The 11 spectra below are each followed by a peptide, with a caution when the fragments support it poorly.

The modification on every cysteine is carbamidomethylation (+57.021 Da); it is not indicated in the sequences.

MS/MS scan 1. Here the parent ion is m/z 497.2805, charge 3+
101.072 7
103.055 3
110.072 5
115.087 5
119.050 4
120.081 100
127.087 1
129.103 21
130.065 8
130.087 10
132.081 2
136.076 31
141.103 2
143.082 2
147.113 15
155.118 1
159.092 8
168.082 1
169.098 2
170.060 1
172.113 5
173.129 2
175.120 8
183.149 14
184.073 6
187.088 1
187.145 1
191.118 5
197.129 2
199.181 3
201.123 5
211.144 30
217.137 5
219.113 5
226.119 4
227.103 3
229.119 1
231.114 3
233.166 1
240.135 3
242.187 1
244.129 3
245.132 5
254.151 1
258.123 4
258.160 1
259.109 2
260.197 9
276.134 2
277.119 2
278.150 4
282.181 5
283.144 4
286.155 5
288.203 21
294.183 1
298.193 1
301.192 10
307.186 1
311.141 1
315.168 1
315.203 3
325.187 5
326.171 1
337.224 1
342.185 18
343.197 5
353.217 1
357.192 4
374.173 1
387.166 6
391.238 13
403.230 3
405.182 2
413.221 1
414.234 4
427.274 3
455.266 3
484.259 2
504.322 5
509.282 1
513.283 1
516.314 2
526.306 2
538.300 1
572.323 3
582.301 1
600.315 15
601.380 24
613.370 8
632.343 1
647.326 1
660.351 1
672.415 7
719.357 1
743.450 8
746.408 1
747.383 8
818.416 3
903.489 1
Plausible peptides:
1. DKVWAFAAPLMLK | very high
Formula: C72H112N16O16S
Calculated monoisotopic mass: 1488.8163 Da
Precursor mass error: +2.3 ppm
Matched intensity: 68%
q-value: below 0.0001
Source protein: Proteasome activator subunit 4 (NCU05620, V5IN29)
Taxon: Neurospora crassa
Measured neutral mass: 1488.820 Da
Residues the ladder does not order: D1-K2, W4-A5
Marked peaks:
- y1 +K, 147.113
- y2 +L, 260.197
- y3 +M, 391.238
- y4 +L, 504.322
- y5 +P, 601.380
- y5++, 301.192
- y6 +A, 672.415
- y7 +A, 743.450
- b2 +DK, 244.129
- b3 +V, 343.197
- b5 +WA, 600.315
- b6 +F, 747.383
- b7 +A, 818.416
- y1-H2O, 129.103
- y1-NH3, 130.087
- y2-H2O, 242.187
- b2-H2O, 226.119
- b2-NH3, 227.103
- b3-H2O, 325.187
- b3-NH3, 326.171
- b5-H2O, 582.301
- a3, 315.203
- a5, 572.323
- internal-AA-CO, 115.087
- internal-AP-CO, 141.103
- internal-AA, 143.082
- internal-AP, 169.098
- internal-PL-CO, 183.149
- internal-AF-CO, 191.118
- internal-PL, 211.144
- internal-LM-CO, 217.137
- internal-AF, 219.113
- internal-AAP, 240.135
- internal-LM, 245.132
- internal-WA, 258.123
- internal-VW-CO, 258.160
- internal-APL, 282.181
- internal-VW, 286.155
- internal-PLM, 342.185
- internal-AAPL, 353.217
- internal-VWA, 357.192
- internal-APLM, 413.221
- internal-PLML, 455.266
- imm(F), 120.081
- imm(W), 159.092

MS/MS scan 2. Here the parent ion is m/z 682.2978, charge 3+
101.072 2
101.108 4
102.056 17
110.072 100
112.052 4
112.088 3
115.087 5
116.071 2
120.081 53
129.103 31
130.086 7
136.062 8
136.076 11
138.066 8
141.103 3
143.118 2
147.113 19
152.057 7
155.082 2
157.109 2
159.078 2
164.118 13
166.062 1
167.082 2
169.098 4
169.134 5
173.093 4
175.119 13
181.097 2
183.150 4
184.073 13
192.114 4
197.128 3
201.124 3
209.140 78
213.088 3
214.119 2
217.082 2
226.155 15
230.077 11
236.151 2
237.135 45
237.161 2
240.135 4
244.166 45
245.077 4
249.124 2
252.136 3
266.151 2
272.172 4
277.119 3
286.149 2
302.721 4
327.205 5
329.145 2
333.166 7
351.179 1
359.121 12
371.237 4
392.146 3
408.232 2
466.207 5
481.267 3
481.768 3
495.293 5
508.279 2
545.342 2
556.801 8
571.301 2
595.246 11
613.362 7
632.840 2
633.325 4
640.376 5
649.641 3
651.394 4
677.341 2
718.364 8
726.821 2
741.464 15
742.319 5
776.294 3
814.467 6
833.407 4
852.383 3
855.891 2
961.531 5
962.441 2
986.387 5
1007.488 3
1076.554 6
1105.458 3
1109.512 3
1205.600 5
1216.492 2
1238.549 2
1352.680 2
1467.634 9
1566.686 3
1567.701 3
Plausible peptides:
1. HVNDEFEDFYRPAT[Phospho]PK | very high
Formula: C89H126N23O31P
Calculated monoisotopic mass: 2043.8728 Da
Precursor mass error: -0.6 ppm
Matched intensity: 71%
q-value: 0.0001
Source protein: Involucrin repeat protein (NCU02793, V5IRA6)
Taxon: Neurospora crassa
Measured neutral mass: 2043.872 Da
Residues the ladder does not order: H1-V2, E7-D8, F9-R11, P12-T14
Marked peaks:
- y1 +K, 147.113
- y2 +P, 244.166
- b2 +HV, 237.135
- b3 +N, 351.179
- b4 +D, 466.207
- b5 +E, 595.246
- b6 +F, 742.319
- b8 +ED, 986.387
- b11++ +FYR, 726.821
- y1-H2O, 129.103
- y1-NH3, 130.086
- y2-H2O, 226.155
- y3-H3PO4, 327.205
- y5-H3PO4, 495.293
- y6-H3PO4, 651.394
- y7-H3PO4, 814.467
- y8-H3PO4, 961.531
- y8-H3PO4++, 481.267
- y9-H3PO4, 1076.554
- y10-H3PO4, 1205.600
- y11-H3PO4, 1352.680
- y14-H3PO4++, 855.891
- b3-H2O, 333.166
- b14-H3PO4++, 852.383
- a2, 209.140
- parent-H3PO4+++, 649.641
- internal-PA-CO, 141.103
- internal-PA, 169.098
- internal-VN, 214.119
- internal-DE-CO, 217.082
- internal-ND, 230.077
- internal-DE, 245.077
- internal-EF-CO, 249.124
- internal-EF, 277.119
- internal-VND, 329.145
- internal-NDE, 359.121
- internal-DEF, 392.146
- imm(K), 101.108
- imm(E), 102.056
- imm(H), 110.072
- imm(R-NH3), 112.088
- imm(F), 120.081
- imm(Y), 136.076
- y8-H3PO4++ iso1, 481.768

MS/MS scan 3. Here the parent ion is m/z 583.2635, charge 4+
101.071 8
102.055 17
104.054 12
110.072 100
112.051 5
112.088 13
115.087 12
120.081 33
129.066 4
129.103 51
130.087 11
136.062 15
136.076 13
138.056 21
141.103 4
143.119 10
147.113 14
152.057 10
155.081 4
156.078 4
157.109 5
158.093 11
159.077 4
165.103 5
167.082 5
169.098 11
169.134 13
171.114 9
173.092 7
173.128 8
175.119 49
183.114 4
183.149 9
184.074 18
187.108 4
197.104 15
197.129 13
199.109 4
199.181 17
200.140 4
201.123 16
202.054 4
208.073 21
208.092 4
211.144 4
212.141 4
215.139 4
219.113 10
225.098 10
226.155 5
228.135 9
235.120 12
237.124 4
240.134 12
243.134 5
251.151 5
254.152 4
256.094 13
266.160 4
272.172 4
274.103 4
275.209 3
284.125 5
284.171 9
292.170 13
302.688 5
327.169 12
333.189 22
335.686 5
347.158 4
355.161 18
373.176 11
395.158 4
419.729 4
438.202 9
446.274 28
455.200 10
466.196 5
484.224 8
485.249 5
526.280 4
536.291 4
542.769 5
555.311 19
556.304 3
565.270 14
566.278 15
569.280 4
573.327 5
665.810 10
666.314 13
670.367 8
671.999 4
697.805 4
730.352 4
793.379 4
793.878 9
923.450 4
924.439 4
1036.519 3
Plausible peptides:
1. AM[Oxidation]PEDDRRPPGSS[Phospho]PASHLASR | moderate
2. AM[Oxidation]PEDDRRPPGS[Phospho]SPASHLASR | very low
The peaks do not settle the modification site.
Source protein: Uncharacterized protein (NCU04750, Q7S6A3)
Taxon: Neurospora crassa
Measured neutral mass: 2329.025 Da
Marked peaks, assuming the first:
- y1 +R, 175.119
- y3 +AS, 333.189
- y4 +L, 446.274
- y5++ +H, 292.170
- y6 +S, 670.367
- y6++, 335.686
- y8++ +PA, 419.729
- y1-H2O, 157.109
- y1-NH3, 158.093
- y6-NH3++, 327.169
- b2-CH4SO, 155.081
- b13-H3PO4++, 697.805
- imm(E), 102.055
- imm(M), 104.054
- imm(H), 110.072
- imm(R-NH3), 112.088

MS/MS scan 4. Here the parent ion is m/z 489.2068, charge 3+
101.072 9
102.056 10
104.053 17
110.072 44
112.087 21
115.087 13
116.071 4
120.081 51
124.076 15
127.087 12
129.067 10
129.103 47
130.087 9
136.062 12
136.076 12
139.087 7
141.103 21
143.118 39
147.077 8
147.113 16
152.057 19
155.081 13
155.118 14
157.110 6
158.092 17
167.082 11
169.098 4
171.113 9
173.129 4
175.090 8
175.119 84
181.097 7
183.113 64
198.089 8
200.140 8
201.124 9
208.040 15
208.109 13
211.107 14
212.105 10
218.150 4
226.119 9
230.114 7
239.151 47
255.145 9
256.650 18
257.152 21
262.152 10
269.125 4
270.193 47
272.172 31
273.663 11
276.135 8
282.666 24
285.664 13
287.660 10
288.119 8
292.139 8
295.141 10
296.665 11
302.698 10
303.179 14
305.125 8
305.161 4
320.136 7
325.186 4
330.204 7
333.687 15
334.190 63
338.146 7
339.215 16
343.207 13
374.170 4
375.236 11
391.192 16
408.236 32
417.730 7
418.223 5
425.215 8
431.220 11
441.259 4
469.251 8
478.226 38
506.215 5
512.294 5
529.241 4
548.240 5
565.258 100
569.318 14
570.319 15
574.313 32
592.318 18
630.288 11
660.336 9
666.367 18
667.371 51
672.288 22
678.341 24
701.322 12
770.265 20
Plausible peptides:
1. RLS[Phospho]S[Phospho]PSLSSSER | high
Formula: C52H94N18O27P2
Calculated monoisotopic mass: 1464.6011 Da
Precursor mass error: -1.7 ppm
Matched intensity: 25%
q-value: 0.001
Source protein: histidine kinase (NCU01823, Q7RWB9)
Taxon: Neurospora crassa
Measured neutral mass: 1464.599 Da
Residues the ladder does not order: R1-L2, S3-S6, S10-E11
Marked peaks:
- y1 +R, 175.119
- y3 +SE, 391.192
- y4 +S, 478.226
- y5 +S, 565.258
- y6 +L, 678.341
- b2 +RL, 270.193
- y1-H2O, 157.110
- y1-NH3, 158.092
- y3-NH3, 374.170
- y6-H2O, 660.336
- b2-NH3++, 127.087
- b3-H3PO4, 339.215
- b4-H3PO4, 506.215
- b6-H2O, 770.265
- imm(E), 102.056
- imm(R-NH3), 112.087

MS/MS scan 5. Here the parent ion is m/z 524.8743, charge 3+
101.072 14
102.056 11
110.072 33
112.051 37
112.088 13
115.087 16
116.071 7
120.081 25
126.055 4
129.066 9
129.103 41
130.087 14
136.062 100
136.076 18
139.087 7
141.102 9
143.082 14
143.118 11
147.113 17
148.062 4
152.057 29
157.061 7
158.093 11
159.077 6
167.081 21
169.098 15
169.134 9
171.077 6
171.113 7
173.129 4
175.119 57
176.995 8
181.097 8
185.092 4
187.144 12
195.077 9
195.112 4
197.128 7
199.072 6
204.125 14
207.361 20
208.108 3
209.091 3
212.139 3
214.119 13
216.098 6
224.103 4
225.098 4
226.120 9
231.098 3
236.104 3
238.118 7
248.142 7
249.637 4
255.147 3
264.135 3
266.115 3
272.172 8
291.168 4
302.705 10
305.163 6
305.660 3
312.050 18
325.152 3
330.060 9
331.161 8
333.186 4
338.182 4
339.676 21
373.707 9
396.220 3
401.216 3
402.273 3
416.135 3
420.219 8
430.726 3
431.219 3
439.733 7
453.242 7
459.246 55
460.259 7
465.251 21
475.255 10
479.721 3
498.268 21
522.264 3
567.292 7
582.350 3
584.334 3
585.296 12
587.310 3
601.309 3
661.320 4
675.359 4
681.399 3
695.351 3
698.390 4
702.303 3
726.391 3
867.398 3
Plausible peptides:
1. AGSEGS[Phospho]HGDGAFSTGR | moderate
2. AGS[Phospho]EGSHGDGAFSTGR | very low
The peaks do not settle the modification site.
Source protein: Uncharacterized protein (NCU07503, Q7SG39)
Taxon: Neurospora crassa
Measured neutral mass: 1571.601 Da
Marked peaks, assuming the first:
- y1 +R, 175.119
- y3 +TG, 333.186
- y4 +S, 420.219
- y5 +F, 567.292
- y7 +GA, 695.351
- y9 +GD, 867.398
- b2 +AG, 129.066
- b3 +S, 216.098
- y1-NH3, 158.093
- y15-H3PO4++, 702.303
- a2, 101.072
- imm(E), 102.056
- imm(H), 110.072
- imm(R-NH3), 112.088
- imm(F), 120.081

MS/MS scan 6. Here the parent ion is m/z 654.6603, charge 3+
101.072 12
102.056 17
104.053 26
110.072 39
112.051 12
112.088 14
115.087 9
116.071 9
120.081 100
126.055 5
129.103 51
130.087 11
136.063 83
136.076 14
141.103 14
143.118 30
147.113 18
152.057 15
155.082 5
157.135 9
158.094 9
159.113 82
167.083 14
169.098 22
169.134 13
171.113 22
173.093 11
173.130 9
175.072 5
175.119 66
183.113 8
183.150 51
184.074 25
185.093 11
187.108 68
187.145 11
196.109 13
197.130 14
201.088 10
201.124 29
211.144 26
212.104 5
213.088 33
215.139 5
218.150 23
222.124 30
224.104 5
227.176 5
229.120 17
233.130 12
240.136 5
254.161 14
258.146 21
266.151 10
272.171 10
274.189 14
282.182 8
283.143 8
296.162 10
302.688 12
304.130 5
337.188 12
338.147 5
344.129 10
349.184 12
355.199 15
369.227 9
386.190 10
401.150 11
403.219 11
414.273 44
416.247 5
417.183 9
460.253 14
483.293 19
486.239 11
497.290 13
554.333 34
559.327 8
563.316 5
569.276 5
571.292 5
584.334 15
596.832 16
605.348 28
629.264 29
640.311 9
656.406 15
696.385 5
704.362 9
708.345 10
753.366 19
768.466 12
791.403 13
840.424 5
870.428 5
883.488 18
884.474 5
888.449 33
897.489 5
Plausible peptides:
1. SVAPIPDMGLDLTAS[Phospho]PVAK | very high
Formula: C83H141N20O30PS
Calculated monoisotopic mass: 1960.9581 Da
Precursor mass error: +0.5 ppm
Matched intensity: 35%
Source protein: Uncharacterized protein (NCU07875, Q7SAR9)
Taxon: Neurospora crassa
Measured neutral mass: 1960.959 Da
Residues the ladder does not order: S1-V2, I5-L12, T13-S15
Marked peaks:
- y1 +K, 147.113
- y2 +A, 218.150
- y3++ +V, 159.113
- y4 +P, 414.273
- y7 +TAS[Phospho], 753.366
- y17++, 888.449
- b2 +SV, 187.108
- b3 +A, 258.146
- b4 +P, 355.199
- y1-H2O, 129.103
- y1-NH3, 130.087
- y2-NH3, 201.124
- y5-H3PO4, 483.293
- y6-H3PO4, 554.333
- y8-H3PO4, 768.466
- y9-H3PO4, 883.488
- b2-H2O, 169.098
- b3-H2O, 240.136
- b4-H2O, 337.188
- internal-API, 282.182
- internal-PDM, 344.129
- internal-PDMG, 401.150
- internal-DMGL, 417.183
- internal-PDMGLD, 629.264
- imm(M), 104.053

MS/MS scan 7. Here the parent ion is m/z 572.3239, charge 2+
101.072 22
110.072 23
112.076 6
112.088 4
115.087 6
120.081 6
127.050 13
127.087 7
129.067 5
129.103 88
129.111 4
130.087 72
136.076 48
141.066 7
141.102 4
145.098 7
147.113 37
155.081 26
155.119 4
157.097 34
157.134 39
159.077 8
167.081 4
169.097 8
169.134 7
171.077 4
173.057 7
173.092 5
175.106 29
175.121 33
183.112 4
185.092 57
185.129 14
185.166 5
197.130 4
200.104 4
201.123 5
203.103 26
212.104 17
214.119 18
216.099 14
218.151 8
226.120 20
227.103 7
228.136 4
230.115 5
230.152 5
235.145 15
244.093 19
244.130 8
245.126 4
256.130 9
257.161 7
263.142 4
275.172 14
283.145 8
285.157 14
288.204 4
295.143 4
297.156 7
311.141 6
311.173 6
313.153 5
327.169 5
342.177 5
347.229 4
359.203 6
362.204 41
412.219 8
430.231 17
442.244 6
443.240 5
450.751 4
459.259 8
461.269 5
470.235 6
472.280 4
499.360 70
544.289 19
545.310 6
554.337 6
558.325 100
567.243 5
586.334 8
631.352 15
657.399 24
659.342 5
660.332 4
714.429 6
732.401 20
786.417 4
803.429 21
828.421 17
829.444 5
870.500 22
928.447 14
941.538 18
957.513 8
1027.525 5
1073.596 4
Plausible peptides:
1. TTAGGVVPVSQK | very high
Formula: C49H86N14O17
Calculated monoisotopic mass: 1142.6295 Da
Precursor mass error: +3.2 ppm
Matched intensity: 44%
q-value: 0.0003
Source protein: NADH-ubiquinone oxidoreductase 21.3 kDa subunit (20H10.080, P19968)
Taxon: Neurospora crassa
Measured neutral mass: 1142.633 Da
Residues the ladder does not order: G4-V6
Marked peaks:
- y1 +K, 147.113
- y2 +Q, 275.172
- y3 +S, 362.204
- y4 +V, 461.269
- y5 +P, 558.325
- y6 +V, 657.399
- y9 +GGV, 870.500
- y10 +A, 941.538
- b2 +TT, 203.103
- y1-H2O, 129.103
- y1-NH3, 130.087
- y2-H2O, 257.161
- b2-H2O, 185.092
- b3-H2O, 256.130
- b4-H2O, 313.153
- a2, 175.106
- internal-TAG-H2O, 212.104
- internal-GGV, 214.119
- internal-TAG, 230.115
- internal-AGGV, 285.157
- internal-PVSQ, 412.219
- imm(Q), 101.072

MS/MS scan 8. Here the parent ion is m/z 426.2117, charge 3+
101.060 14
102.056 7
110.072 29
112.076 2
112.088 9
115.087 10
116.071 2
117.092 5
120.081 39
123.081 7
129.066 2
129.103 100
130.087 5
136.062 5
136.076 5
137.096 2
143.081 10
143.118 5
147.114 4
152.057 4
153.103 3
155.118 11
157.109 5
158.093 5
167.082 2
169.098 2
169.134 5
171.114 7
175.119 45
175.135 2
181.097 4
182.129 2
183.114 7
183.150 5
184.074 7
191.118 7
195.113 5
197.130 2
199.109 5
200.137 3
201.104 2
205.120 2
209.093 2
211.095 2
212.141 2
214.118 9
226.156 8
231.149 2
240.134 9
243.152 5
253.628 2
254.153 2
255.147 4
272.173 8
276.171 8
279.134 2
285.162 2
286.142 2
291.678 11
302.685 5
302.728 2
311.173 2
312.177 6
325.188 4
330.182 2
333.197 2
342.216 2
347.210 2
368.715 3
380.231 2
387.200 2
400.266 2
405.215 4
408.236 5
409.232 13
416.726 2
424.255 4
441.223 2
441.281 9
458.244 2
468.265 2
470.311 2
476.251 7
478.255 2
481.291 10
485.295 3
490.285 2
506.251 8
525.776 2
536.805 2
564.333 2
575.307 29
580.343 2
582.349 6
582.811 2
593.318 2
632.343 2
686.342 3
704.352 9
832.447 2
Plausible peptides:
1. KAFKEPS[Phospho]PHR | very high
Formula: C54H86N17O17P
Calculated monoisotopic mass: 1275.6125 Da
Precursor mass error: +0.6 ppm
Matched intensity: 35%
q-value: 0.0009
Source protein: Uncharacterized protein (NCU01881, V5IQP0)
Taxon: Neurospora crassa
Measured neutral mass: 1275.613 Da
Residues the ladder does not order: K1-A2, K4-S7
Marked peaks:
- y1 +R, 175.119
- y2 +H, 312.177
- y3 +P, 409.232
- y3++, 205.120
- b2 +KA, 200.137
- b3 +F, 347.210
- y1-H2O, 157.109
- y1-NH3, 158.093
- y4-H3PO4, 478.255
- y5-H3PO4, 575.307
- y6-H3PO4, 704.352
- y7-H3PO4, 832.447
- y7-H3PO4++, 416.726
- y9-H3PO4++, 525.776
- b2-H2O, 182.129
- b2-NH3, 183.114
- b3-NH3, 330.182
- internal-FKE, 405.215
- internal-AFKE, 476.251
- imm(E), 102.056
- imm(H), 110.072
- imm(R-NH3), 112.088
- imm(F), 120.081

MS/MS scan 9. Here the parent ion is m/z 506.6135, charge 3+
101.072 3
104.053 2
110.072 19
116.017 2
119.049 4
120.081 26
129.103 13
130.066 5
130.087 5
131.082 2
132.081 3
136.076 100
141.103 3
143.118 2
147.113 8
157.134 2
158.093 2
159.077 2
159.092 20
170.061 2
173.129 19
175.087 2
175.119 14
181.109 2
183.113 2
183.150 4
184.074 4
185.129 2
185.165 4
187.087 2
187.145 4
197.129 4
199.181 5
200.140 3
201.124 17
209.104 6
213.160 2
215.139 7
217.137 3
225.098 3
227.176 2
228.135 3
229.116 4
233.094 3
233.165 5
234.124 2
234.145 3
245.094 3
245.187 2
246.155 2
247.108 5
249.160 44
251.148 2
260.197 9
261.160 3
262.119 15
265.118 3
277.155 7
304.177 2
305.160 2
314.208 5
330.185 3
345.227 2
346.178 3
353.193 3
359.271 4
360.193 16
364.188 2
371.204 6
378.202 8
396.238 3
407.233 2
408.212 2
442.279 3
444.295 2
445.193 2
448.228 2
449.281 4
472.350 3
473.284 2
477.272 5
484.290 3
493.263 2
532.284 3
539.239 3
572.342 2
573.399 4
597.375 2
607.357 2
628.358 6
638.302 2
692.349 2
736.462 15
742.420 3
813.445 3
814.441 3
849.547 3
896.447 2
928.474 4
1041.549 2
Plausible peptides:
1. LYSLLDTDILHSK | very high
Formula: C69H112N16O22
Calculated monoisotopic mass: 1516.8137 Da
Precursor mass error: +3.3 ppm
Matched intensity: 41%
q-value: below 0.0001
Source protein: Nucleolar complex protein 4 (NCU00501, Q7SE72)
Taxon: Neurospora crassa
Measured neutral mass: 1516.819 Da
Residues the ladder does not order: L1-Y2, T7-D8
Marked peaks:
- y1 +K, 147.113
- y2 +S, 234.145
- y3 +H, 371.204
- y4 +L, 484.290
- y5 +I, 597.375
- y7 +TD, 813.445
- y7++, 407.233
- y8 +D, 928.474
- y9 +L, 1041.549
- b2 +LY, 277.155
- b3 +S, 364.188
- b4 +L, 477.272
- y1-H2O, 129.103
- y1-NH3, 130.087
- y3-H2O, 353.193
- b3-H2O, 346.178
- b5-H2O, 572.342
- a2, 249.160
- internal-SLL, 314.208
- internal-LDTD, 445.193
- imm(H), 110.072
- imm(Y), 136.076
- y7 iso1, 814.441

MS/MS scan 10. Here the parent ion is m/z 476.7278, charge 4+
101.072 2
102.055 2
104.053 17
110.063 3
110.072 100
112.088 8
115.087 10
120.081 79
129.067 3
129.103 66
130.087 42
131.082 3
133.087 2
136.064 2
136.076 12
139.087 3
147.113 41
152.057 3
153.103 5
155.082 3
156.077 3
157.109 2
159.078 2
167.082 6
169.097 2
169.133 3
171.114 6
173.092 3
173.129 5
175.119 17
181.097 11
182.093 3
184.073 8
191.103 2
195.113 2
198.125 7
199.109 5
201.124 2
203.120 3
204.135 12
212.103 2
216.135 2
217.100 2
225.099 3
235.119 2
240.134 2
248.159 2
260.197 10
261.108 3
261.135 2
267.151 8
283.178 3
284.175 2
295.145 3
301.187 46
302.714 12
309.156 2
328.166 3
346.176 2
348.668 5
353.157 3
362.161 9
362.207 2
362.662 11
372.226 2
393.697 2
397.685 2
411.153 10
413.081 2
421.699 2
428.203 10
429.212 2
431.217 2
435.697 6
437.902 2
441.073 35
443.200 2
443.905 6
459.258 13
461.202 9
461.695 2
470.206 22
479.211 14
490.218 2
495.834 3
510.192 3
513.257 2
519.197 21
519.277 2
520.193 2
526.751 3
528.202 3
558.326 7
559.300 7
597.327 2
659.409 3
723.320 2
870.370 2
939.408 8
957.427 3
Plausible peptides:
1. KKSS[Phospho]PMMPTFMVSAPGK | low
2. KKSSPMMPT[Phospho]FMVSAPGK | very low
3. KKS[Phospho]SPMMPTFMVSAPGK | very low
The peaks do not settle the modification site.
Source protein: Mevalonate kinase (NCU03633, Q1K7Q1)
Taxon: Neurospora crassa
Measured neutral mass: 1902.882 Da
Marked peaks, assuming the first:
- y1 +K, 147.113
- y2 +G, 204.135
- y3 +P, 301.187
- y4 +A, 372.226
- y5 +S, 459.258
- y6 +V, 558.326
- b2++ +KK, 129.103
- b7, 870.370
- b12++, 723.320
- y1-NH3, 130.087
- y3-H2O, 283.178
- internal-PTF-H2O, 328.166
- internal-PTF, 346.176
- imm(M), 104.053
- imm(F), 120.081

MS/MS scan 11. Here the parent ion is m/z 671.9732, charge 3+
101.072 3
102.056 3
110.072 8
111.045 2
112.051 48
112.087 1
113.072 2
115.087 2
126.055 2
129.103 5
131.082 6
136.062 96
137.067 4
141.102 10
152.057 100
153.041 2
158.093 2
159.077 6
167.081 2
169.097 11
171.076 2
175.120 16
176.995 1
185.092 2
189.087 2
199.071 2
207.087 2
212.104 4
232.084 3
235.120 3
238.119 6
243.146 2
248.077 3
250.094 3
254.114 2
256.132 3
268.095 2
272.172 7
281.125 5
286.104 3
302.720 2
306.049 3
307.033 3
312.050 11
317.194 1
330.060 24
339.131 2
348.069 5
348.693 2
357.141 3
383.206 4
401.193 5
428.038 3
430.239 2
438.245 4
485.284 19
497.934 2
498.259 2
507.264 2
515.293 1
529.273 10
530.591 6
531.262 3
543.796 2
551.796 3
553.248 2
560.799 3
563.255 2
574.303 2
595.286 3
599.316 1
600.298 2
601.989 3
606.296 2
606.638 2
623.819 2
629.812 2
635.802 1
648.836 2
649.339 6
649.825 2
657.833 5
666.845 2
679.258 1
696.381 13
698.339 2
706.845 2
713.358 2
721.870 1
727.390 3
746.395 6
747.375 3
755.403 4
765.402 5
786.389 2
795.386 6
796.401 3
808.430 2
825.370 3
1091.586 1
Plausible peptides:
1. ASPAPPHS[Phospho]PTKS[Phospho]PNPAAAR | high
Formula: C80H130N26O31P2
Calculated monoisotopic mass: 2012.8871 Da
Precursor mass error: +5.3 ppm
Matched intensity: 17%
Source protein: Uncharacterized protein (NCU00241, Q7RZX0)
Taxon: Neurospora crassa
Measured neutral mass: 2012.898 Da
Residues the ladder does not order: A1-S2, A4-S8, P9-S12, P13-N14, P15-A16
Marked peaks:
- y1 +R, 175.120
- y3 +AA, 317.194
- y5 +PA, 485.284
- y5++, 243.146
- y7 +PN, 696.381
- y7++, 348.693
- y11++, 595.286
- b2 +AS, 159.077
- b3 +P, 256.132
- y1-NH3, 158.093
- y8-H3PO4, 765.402
- y8-H3PO4++, 383.206
- y11-H3PO4, 1091.586
- y13-H3PO4++, 698.339
- y15-H3PO4++, 795.386
- b3-H2O, 238.119
- a2, 131.082
- imm(H), 110.072
- imm(R-NH3), 112.087

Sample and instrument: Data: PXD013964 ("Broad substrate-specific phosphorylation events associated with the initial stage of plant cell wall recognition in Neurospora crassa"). The biological source of the sample is Neurospora crassa. The protease here was trypsin. Instrument: Q Exactive.